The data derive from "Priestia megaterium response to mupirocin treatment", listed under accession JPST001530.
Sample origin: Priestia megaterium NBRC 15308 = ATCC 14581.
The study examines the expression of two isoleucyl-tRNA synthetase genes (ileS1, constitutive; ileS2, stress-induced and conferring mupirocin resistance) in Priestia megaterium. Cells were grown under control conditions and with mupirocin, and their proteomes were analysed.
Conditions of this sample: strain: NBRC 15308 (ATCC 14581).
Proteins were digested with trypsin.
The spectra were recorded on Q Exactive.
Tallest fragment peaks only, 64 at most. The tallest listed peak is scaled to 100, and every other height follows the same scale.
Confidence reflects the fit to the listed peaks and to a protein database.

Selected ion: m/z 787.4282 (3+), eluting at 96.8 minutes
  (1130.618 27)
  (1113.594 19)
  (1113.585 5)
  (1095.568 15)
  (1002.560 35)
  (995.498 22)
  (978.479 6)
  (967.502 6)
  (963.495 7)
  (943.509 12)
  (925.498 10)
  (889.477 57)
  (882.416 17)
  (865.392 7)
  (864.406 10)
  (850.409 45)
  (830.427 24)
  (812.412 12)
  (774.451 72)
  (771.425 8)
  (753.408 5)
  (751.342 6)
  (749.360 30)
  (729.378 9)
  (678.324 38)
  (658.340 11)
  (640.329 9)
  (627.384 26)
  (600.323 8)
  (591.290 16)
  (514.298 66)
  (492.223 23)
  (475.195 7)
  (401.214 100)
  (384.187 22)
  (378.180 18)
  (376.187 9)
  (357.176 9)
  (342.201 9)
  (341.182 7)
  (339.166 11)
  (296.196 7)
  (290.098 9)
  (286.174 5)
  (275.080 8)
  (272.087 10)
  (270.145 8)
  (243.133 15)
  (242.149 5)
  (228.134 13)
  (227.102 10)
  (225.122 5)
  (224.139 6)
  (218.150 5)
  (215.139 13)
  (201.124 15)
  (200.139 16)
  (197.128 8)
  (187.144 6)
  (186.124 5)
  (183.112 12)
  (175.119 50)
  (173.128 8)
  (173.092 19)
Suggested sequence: TALGKEETLSTVQLDFLLPER (confidence 0.99)
Elemental formula: C105H174N26O35; Error: -0.3 ppm; Explained intensity: 63%; Protein match: Threonine--tRNA ligase (thrS, A0A0B6AR13); Species: Priestia megaterium; Neutral mass: 2359.263 Da; Residues whose order the peaks leave open: T1-A2, G4-E7, S10-V12, P19-E20
Interpreted peaks:
  (1130.618 27) (y9)
  (1113.594 19) (y9-NH3)
  (1113.585 5) (b11-H2O)
  (1095.568 15) (?)
  (1002.560 35) (y8)
  (995.498 22) (?)
  (978.479 6) (?)
  (967.502 6) (?)
  (963.495 7) (?)
  (943.509 12) (b9)
  (925.498 10) (b9-H2O)
  (889.477 57) (y7)
  (882.416 17) (?)
  (865.392 7) (?)
  (864.406 10) (?)
  (850.409 45) (?)
  (830.427 24) (b8)
  (812.412 12) (b8-H2O)
  (774.451 72) (y6)
  (771.425 8) (?)
  (753.408 5) (?)
  (751.342 6) (?)
  (749.360 30) (?)
  (729.378 9) (b7)
  (678.324 38) (?)
  (658.340 11) (?)
  (640.329 9) (?)
  (627.384 26) (y5)
  (600.323 8) (?)
  (591.290 16) (?)
  (514.298 66) (y4)
  (492.223 23) (?)
  (475.195 7) (?)
  (401.214 100) (y3)
  (384.187 22) (y3-NH3)
  (378.180 18) (?)
  (376.187 9) (int LDF)
  (357.176 9) (int QLD)
  (342.201 9) (?)
  (341.182 7) (?)
  (339.166 11) (?)
  (296.196 7) (?)
  (290.098 9) (?)
  (286.174 5) (b3)
  (275.080 8) (?)
  (272.087 10) (?)
  (270.145 8) (?)
  (243.133 15) (?)
  (242.149 5) (int QL)
  (228.134 13) (int VQ)
  (227.102 10) (int PE)
  (225.122 5) (?)
  (224.139 6) (?)
  (218.150 5) (?)
  (215.139 13) (int TL)
  (201.124 15) (int LS)
  (200.139 16) (int VQ-CO)
  (197.128 8) (int TL-H2O)
  (187.144 6) (int TL-CO)
  (186.124 5) (int GK)
  (183.112 12) (int LS-H2O)
  (175.119 50) (y1)
  (173.128 8) (int LS-CO)
  (173.092 19) (b2)